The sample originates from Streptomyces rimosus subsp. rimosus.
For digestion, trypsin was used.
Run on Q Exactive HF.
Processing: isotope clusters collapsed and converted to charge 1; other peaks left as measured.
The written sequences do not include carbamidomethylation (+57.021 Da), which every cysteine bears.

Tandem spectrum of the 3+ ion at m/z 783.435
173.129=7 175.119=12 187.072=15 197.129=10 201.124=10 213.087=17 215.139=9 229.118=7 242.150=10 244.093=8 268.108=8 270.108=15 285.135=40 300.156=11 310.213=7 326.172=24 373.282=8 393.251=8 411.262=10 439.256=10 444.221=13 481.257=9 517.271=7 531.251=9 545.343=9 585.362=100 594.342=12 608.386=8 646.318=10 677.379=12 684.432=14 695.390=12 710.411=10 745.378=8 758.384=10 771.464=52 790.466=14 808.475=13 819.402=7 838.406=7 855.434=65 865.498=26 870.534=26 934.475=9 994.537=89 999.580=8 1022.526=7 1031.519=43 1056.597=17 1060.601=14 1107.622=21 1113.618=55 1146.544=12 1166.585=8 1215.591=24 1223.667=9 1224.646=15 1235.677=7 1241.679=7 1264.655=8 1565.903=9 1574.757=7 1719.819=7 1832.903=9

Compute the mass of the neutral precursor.
The value is 2347.283 Da, the product of (m/z − 1.00728) and 3.

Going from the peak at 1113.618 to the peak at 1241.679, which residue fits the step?
Gap: 128.061 | Match: glutamine (Q) | Residue mass: 128.059

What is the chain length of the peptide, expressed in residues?
22 amino acid residues.

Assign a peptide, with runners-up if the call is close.
- FHPVLTLGELQGGEVSVPDLLK (prob. 0.99)

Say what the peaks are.
ion	m/z
y5	585.362
b9	994.537
y11	1113.618
y7	771.464
b2	285.135
y8	870.534
b8	865.498
internal-PDL	326.172
b10	1107.622
internal-PD	213.087
y10	1056.597
internal-GE	187.072
y12-17	1224.646
b7-18	790.466
y6	684.432
b7	808.475
b6-18	677.379
b5	594.342
b6	695.390
internal-LGE	300.156
internal-PVLT	411.262
internal-EV-28	201.124
internal-PDLL	439.256
internal-LQ	242.150
internal-PV	197.129
b4	481.257
y12-18	1223.667
internal-LT	215.139
y3	373.282
y9	999.580
internal-GGE	244.093
y12	1241.679
b11	1235.677
internal-PVL	310.213
internal-EV	229.118

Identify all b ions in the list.
b2, b4, b5, b6, b7, b8, b9, b10 and b11.

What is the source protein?
Carbamoyl-phosphate synthase L chain, ATP binding domain (SRIMR7_08375, A0ABY3YXX5), residues 30 to 51.

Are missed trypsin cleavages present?
There are none.

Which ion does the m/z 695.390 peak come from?
At m/z 695.390: b6, corresponding to the first 6 residues (FHPVLT), charge 1+.